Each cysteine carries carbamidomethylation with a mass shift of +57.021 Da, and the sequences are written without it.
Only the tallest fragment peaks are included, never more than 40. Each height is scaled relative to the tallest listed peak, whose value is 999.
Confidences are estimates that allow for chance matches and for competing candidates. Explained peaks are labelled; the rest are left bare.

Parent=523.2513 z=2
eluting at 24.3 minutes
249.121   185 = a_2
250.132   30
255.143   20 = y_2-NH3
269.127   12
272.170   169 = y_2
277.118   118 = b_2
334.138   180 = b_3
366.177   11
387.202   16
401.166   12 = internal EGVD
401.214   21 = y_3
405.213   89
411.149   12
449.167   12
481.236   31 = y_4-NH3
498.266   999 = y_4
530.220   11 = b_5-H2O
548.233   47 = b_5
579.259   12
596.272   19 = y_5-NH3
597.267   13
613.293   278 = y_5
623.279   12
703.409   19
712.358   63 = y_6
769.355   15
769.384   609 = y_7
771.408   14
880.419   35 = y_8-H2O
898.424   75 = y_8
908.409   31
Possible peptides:
* FEGVDPEPR: confident, 99%
Modifications: none
Error: +0.4 ppm
Matched intensity: 91%
Cleavages seen: 7 of 8
Neutral mass: 1044.488 Da
Order not shown by the fragments: P8-R9

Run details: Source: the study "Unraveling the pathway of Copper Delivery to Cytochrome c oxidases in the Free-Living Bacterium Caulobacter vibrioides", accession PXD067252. Taxonomy: Caulobacter vibrioides NA1000. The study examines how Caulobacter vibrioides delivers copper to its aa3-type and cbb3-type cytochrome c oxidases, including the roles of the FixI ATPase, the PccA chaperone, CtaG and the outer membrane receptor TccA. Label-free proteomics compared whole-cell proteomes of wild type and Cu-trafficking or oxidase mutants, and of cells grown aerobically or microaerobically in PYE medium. Experimental condition: strain: NA1000; material: whole cells. Protease used: trypsin. Spectrometer: timsTOF Pro.